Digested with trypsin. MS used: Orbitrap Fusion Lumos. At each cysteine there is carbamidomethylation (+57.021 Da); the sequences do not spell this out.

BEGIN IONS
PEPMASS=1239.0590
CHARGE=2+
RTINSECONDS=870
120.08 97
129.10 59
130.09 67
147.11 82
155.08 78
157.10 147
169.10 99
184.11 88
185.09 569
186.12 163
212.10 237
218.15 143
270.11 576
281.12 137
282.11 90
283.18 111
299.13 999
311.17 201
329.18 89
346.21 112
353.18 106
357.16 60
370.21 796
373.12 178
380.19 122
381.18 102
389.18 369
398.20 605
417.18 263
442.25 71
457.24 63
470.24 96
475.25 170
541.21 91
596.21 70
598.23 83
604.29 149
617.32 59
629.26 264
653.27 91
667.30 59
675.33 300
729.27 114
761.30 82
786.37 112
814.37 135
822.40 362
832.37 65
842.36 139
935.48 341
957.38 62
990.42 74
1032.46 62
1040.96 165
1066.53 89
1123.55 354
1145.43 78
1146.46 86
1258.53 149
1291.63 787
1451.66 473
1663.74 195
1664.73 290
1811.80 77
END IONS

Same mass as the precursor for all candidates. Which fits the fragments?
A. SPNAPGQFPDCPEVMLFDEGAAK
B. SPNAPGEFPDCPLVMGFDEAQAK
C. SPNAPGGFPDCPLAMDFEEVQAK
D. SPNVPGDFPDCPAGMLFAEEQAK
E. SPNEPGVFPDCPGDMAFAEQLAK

(D)
Counting the matched b and y ions gives 6 for A, 5 for B, 5 for C, 19 for D and 5 for E.

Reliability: secure
Labelled peaks: b3 (299.13), a4 (370.21), y12 (1291.63), b4 (398.20), PGD internal (270.11), b2 (185.09), y13 (1451.66), y7 (822.40), y10 (1123.55), y8 (935.48), y6 (675.33), PGDFPD internal (629.26), PGDF internal (417.18), PN internal (212.10), PNV internal (311.17), y15 (1663.74), PDC internal (373.12), y4 (475.25), y5 (604.29), a2 (157.10), y2 (218.15), b3-H2O (281.12), b8 (814.37), b4-H2O (380.19), a8 (786.37), y3 (346.21), b4-NH3 (381.18), PA internal (169.10), imm. F (120.08), PAGML internal (470.24), PDCPA internal (541.21), b3-NH3 (282.11), y9 (1066.53), y3-NH3 (329.18), PN-CO internal (184.11), PDCPAG internal (598.23), y1 (147.11), PG internal (155.08), y1-NH3 (130.09), y15^2 (832.37), y4-H2O (457.24), PAGM internal (357.16), b7 (667.30), y1-H2O (129.10)